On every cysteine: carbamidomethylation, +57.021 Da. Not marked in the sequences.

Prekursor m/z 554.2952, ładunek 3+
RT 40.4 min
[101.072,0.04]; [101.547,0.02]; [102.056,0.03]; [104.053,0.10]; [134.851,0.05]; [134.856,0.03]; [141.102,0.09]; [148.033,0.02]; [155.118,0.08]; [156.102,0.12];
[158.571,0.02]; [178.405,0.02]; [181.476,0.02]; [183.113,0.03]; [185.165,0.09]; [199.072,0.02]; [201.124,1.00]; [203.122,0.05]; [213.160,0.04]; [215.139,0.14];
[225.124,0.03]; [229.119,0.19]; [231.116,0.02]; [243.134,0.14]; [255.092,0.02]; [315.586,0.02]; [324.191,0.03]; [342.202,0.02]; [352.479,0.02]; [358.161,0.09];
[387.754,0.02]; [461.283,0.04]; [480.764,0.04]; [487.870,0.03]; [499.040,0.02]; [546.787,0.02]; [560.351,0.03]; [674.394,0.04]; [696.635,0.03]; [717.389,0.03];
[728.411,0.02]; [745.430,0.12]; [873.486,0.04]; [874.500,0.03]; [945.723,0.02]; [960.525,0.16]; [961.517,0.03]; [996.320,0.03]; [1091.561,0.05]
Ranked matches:
  DIELVMSQANVSRAK - firm
Mass error: +1.4 ppm
Explained intensity: 75%
Backbone bonds with an ion: 9 of 14
Protein's organism: Mus musculus
Observed mass: 1659.864 Da
Residues whose order the peaks leave open: D1-I2, L4-V5, S12-K15
Fragment assignments:
m/z 101.072: Q immonium
m/z 102.056: E immonium
m/z 104.053: M immonium
m/z 185.165: internal LV-28
m/z 201.124: a(2)
m/z 203.122: internal VM-28
m/z 213.160: internal LV
m/z 215.139: internal IE-28
m/z 225.124: internal IE-18
m/z 229.119: b(2)
m/z 231.116: internal VM
m/z 243.134: internal IE
m/z 324.191: internal ELV-18
m/z 342.202: internal ELV
m/z 358.161: b(3)
m/z 461.283: y(4)
m/z 480.764: y(9)(2+)
m/z 560.351: y(5)
m/z 674.394: y(6)
m/z 728.411: y(7)-17
m/z 745.430: y(7)
m/z 873.486: y(8)
m/z 960.525: y(9)
m/z 1091.561: y(10)

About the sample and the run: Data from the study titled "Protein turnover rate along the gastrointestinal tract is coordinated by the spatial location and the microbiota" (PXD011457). Taxon: Mus musculus. Conditions of this sample: treatment: germ-free. The peptides result from digestion with trypsin. Precursors were fragmented using HCD.